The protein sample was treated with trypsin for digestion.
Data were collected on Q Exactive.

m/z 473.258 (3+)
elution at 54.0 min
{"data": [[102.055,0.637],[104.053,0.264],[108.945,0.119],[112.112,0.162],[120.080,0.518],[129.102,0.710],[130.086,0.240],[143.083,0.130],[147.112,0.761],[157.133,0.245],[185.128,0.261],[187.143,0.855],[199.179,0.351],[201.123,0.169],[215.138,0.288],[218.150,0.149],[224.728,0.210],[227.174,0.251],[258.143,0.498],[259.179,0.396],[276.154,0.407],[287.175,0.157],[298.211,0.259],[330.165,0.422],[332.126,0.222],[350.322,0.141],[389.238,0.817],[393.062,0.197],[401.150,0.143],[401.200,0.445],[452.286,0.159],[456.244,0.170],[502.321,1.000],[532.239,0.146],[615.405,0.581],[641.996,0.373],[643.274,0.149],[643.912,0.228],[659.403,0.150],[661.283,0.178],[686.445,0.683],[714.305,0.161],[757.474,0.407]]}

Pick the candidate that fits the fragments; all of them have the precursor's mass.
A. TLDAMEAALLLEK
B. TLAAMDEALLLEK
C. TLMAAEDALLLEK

TLDAMEAALLLEK, choice A.

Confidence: very high, 99%
Peaks accounted for: y1 (147.112) | y2 (276.154) | y3 (389.238) | y4 (502.321) | y5 (615.405) | y6 (686.445) | y7 (757.474) | b2 (215.138) | b3 (330.165) | b4 (401.200) | b5 (532.239) | b6 (661.283) | y1-H2O (129.102) | y1-NH3 (130.086) | y2-H2O (258.143) | b6-H2O (643.274) | b7-H2O (714.305) | a2 (187.143) | int(AA) (143.083) | int(AL-CO) (157.133) | int(AL) (185.128) | int(LL-CO) (199.179) | int(LL) (227.174) | int(ALL) (298.211) | int(AME) (332.126) | immonium E (102.055) | immonium M (104.053)